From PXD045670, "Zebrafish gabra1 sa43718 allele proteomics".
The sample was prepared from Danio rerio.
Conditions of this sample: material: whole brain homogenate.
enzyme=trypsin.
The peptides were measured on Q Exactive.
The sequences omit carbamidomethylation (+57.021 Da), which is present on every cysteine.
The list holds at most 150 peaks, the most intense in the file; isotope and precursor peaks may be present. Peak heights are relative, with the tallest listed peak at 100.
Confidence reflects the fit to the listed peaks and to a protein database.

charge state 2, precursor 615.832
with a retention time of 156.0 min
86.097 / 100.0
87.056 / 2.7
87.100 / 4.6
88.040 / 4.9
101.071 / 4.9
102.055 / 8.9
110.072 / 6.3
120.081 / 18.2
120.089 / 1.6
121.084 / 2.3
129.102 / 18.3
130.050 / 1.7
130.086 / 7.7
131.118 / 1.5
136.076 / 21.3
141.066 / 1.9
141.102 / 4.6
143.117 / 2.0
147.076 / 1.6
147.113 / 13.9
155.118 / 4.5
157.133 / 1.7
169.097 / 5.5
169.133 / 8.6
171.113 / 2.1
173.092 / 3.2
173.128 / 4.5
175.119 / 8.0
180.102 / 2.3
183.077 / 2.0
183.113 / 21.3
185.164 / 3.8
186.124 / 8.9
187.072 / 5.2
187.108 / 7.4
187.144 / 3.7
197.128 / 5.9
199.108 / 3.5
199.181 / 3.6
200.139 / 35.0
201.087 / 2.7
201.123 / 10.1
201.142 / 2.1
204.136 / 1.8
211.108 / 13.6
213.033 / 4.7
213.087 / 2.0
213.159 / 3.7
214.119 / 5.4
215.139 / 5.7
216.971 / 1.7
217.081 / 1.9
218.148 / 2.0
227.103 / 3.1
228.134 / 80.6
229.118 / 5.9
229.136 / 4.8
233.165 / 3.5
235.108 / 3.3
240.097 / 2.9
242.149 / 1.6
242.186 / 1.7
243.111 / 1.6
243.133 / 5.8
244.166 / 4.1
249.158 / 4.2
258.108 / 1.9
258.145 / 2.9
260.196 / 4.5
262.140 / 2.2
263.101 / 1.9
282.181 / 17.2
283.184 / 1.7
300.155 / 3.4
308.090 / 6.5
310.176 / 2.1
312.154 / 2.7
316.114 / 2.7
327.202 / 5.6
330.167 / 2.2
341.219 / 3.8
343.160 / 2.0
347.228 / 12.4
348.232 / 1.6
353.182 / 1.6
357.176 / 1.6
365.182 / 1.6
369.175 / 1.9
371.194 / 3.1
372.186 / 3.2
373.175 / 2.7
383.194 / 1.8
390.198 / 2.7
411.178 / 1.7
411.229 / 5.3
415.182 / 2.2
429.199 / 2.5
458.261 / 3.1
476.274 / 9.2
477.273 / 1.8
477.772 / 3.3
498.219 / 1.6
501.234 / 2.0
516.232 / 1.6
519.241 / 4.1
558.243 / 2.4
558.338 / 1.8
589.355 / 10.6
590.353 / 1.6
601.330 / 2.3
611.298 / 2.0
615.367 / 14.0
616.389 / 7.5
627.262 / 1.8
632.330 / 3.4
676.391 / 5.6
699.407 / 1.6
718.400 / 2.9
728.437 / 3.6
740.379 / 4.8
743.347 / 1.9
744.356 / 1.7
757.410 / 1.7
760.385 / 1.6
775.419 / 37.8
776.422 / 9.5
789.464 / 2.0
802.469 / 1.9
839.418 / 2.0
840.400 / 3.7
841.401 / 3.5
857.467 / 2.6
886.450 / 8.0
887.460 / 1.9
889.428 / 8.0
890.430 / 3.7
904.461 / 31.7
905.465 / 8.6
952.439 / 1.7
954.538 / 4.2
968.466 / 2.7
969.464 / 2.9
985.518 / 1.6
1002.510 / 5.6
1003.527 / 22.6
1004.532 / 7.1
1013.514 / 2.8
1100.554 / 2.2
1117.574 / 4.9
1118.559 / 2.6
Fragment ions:
147.11,y1
260.20,y2
347.23,y3
476.27,y4
589.36,y5
718.40,y6
775.42,y7
904.46,y8
1003.53,y9
1117.57,y10
228.13,b2
327.20,b3
129.10,y1-H2O
130.09,y1-NH3
242.19,y2-H2O
458.26,y4-H2O
757.41,y7-H2O
886.45,y8-H2O
985.52,y9-H2O
1100.55,y10-NH3
211.11,b2-NH3
310.18,b3-NH3
200.14,a2
173.13,int(SL-CO)
183.11,int(SL-H2O)
186.12,int(NV-CO)
187.07,int(EG)
201.12,int(SL)
214.12,int(NV)
215.14,int(EI-CO)
217.08,int(ES)
229.12,int(VE)
243.13,int(EI)
300.16,int(GEI)
312.15,int(IES-H2O)
316.11,int(EGE)
330.17,int(IES)
343.16,int(NVE)
415.18,int(VEGE)
429.20,int(EGEI)
86.10,imm L/I
87.06,imm N
102.06,imm E
87.10,imm L/I iso1
201.14,a2 iso1
229.14,b2 iso1
348.23,y3 iso1
477.27,y4 iso1
590.35,y5 iso1
776.42,y7 iso1
887.46,y8-H2O iso1
905.47,y8 iso1
1004.53,y9 iso1
Match: LNVEGEIESLK
Certainty: high
Modifications: none; Chemical formula: C53H91N13O20; Monoisotopic mass: 1229.6503 Da; Intensity explained: 61%; Backbone bonds with an ion: 10 of 10; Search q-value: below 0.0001; Protein match: Keratin, type I cytoskeletal 18b (krt18b, Q6PHE4); Order not shown by the fragments: none